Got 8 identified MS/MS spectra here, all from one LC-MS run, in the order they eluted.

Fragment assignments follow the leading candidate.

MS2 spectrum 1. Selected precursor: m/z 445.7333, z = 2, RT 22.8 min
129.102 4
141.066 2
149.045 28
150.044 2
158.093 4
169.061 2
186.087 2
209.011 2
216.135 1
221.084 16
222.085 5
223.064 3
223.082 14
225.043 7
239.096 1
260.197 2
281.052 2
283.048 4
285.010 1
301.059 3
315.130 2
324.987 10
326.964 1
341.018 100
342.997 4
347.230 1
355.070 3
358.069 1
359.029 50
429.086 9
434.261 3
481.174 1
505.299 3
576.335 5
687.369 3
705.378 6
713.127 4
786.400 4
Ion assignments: 705.38 (y_7), 576.34 (y_6), 158.09 (a_2), 505.30 (y_5), 687.37 (y_7-H2O), 434.26 (y_4), 186.09 (b_2), 169.06 (b_2-NH3), 315.13 (b_3), 260.20 (y_2), 347.23 (y_3)
Interpretation: NAEAASSKL - 0.90

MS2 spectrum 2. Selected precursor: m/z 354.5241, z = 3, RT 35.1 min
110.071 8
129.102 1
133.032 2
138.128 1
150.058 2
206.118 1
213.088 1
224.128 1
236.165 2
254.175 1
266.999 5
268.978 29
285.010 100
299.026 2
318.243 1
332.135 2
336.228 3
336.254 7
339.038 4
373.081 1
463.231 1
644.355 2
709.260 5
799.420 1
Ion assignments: 110.07 (imm(H)), 332.14 (b_3-H2O), 150.06 (y_1), 799.42 (b_7), 463.23 (b_4)
Interpretation: HPDIHKAIM - 0.90

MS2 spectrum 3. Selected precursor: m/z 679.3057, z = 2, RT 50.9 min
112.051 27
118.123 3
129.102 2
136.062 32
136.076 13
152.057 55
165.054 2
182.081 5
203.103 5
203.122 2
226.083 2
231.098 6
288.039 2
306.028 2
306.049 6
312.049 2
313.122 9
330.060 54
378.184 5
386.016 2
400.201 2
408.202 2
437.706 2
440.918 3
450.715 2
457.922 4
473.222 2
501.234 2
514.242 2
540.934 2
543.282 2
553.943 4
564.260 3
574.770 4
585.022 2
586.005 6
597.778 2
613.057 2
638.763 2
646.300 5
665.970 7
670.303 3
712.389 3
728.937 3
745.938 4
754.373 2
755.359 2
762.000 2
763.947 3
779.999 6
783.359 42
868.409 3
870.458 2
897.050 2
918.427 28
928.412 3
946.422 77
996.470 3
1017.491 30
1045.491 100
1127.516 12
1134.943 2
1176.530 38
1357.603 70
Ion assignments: 1045.49 (b_8), 946.42 (b_7), 1357.60 (prec), 783.36 (b_6), 1176.53 (b_9), 1017.49 (a_8), 918.43 (a_7), 136.08 (imm(Y)), 1127.52 (y_8), 313.12 (y_2), 231.10 (b_2), 203.10 (a_2), 646.30 (b_5), 182.08 (y_1), 564.26 (y_8^2), 928.41 (b_7-H2O), 996.47 (y_7), 868.41 (y_6), 670.30 (prec-H2O^2), 514.24 (b_8-H2O^2), 755.36 (a_6), 400.20 (internal-HYV)
Interpretation: TEMQRHYVMY - 0.99

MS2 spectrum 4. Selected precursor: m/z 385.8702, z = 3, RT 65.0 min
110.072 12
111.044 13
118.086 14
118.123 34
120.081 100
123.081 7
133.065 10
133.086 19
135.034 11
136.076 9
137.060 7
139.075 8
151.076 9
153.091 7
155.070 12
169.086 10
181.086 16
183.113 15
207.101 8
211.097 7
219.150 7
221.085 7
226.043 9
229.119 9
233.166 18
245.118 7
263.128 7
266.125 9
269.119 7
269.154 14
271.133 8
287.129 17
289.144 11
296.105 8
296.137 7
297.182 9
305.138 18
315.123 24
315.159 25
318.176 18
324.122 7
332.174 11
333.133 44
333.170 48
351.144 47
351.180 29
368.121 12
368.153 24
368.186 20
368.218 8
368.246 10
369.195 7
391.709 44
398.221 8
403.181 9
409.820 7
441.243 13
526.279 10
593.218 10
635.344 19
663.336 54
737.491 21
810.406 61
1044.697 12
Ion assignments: 120.08 (imm(F)), 810.41 (b_6), 663.34 (b_5), 635.34 (a_5), 233.17 (a_2), 118.09 (y_1), 110.07 (imm(H)), 332.17 (b_5^2), 526.28 (b_4), 229.12 (y_2-H2O), 398.22 (b_3)
Interpretation: FIHQHFVEV - 0.99

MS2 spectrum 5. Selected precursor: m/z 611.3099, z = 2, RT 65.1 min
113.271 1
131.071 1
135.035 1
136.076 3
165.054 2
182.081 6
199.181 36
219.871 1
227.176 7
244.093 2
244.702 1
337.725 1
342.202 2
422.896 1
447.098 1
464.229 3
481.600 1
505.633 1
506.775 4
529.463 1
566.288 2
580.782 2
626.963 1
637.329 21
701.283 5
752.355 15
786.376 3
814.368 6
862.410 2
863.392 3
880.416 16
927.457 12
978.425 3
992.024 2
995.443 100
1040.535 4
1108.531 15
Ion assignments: 995.44 (y_8), 199.18 (a_2), 637.33 (y_5), 880.42 (y_7), 1108.53 (y_9), 752.36 (y_6), 927.46 (b_8), 227.18 (b_2), 182.08 (y_1), 1040.54 (b_9), 863.39 (y_7-NH3), 978.43 (y_8-NH3), 464.23 (b_8^2), 136.08 (imm(Y)), 342.20 (b_3), 862.41 (y_7-H2O), 244.09 (internal-DQ), 566.29 (y_4)
Interpretation: LIDQDARDLY - 0.99

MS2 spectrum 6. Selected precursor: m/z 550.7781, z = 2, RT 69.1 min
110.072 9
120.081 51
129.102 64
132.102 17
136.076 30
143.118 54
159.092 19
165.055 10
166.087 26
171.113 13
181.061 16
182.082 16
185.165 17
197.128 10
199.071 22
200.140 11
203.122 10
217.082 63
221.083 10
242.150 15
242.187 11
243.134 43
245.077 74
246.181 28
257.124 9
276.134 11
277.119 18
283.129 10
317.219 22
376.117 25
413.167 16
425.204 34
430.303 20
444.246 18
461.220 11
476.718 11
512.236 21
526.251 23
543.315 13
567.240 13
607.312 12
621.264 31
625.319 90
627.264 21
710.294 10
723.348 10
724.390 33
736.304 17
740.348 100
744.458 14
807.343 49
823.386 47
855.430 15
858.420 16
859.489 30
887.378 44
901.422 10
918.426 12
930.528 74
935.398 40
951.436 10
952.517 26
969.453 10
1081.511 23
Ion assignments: 740.35 (b_7), 625.32 (b_6), 823.39 (b_8-H2O), 243.13 (y_2-NH3), 526.25 (b_5), 627.26 (internal-PADEVD), 512.24 (internal-PADEV), 132.10 (y_1), 413.17 (internal-PADE), 607.31 (b_6-H2O), 951.44 (b_9-H2O), 969.45 (b_9)
Interpretation: LPADEVDTQL - 0.90
Probable co-eluting peptide: GLADNTVIAKV [z=2] - 171.11 (b_2), 242.15 (b_3), 246.18 (y_2), 317.22 (y_3), 430.30 (y_4), 744.46 (y_7), 859.49 (y_8), 930.53 (y_9)

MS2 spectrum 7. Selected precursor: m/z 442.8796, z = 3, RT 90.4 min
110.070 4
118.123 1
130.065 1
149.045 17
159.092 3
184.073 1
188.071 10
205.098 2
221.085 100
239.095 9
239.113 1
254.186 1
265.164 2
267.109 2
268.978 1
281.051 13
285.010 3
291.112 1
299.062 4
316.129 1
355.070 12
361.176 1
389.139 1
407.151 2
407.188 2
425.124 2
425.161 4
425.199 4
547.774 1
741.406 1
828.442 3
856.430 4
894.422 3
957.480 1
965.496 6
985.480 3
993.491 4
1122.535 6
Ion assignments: 965.50 (a_8), 1122.54 (b_9), 110.07 (imm(H)), 993.49 (b_8), 159.09 (imm(W)), 894.42 (b_7), 267.11 (b_2), 205.10 (y_1), 316.13 (y_2-H2O), 741.41 (y_6-H2O), 239.11 (a_2)
Interpretation: HEDWIRGVEW - 0.90

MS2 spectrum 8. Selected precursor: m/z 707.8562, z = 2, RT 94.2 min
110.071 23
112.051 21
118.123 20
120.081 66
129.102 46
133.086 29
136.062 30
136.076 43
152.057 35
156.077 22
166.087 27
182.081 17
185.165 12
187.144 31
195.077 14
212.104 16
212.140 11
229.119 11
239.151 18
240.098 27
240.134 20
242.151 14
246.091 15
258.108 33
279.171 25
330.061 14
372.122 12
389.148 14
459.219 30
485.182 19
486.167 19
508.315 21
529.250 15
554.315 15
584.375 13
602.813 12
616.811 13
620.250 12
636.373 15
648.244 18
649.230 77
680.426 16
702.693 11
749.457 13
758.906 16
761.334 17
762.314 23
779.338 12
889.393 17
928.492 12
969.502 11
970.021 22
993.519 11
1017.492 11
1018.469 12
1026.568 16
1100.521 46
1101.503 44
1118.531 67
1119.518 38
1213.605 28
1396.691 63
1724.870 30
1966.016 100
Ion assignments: 649.23 (b_5-NH3), 1118.53 (b_9-H2O), 120.08 (imm(F)), 136.08 (imm(Y)), 1119.52 (b_9-NH3), 258.11 (b_2), 240.10 (b_2-H2O), 166.09 (y_1), 279.17 (y_2), 762.31 (b_6-NH3), 508.32 (y_4), 485.18 (b_4-H2O), 486.17 (b_4-NH3), 648.24 (b_5-H2O), 761.33 (b_6-H2O), 889.39 (b_7-H2O), 1026.57 (y_8), 246.09 (internal-MN), 636.37 (y_5), 389.15 (b_3), 242.15 (internal-IQ), 749.46 (y_6), 616.81 (b_10-NH3^2), 779.34 (b_6), 1018.47 (b_8-NH3), 372.12 (b_3-NH3), 1017.49 (b_8-H2O)
Interpretation: QEMNYIQKTLF - 0.99

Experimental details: Sample source (organism): Homo sapiens. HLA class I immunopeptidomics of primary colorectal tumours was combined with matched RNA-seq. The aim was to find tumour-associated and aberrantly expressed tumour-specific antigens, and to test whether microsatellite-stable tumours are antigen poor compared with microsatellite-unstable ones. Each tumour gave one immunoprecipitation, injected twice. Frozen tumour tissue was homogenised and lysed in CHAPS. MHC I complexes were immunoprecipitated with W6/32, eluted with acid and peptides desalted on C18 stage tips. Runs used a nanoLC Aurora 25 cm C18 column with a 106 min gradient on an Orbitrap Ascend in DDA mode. The sample: material: primary tumor tissue (rectum); clinical group: rectum adenocarcinoma; extract: HLA class I peptides (W6/32 immunoprecipitation). The peptides were analyzed without enzymatic digestion. Spectra from Orbitrap Ascend.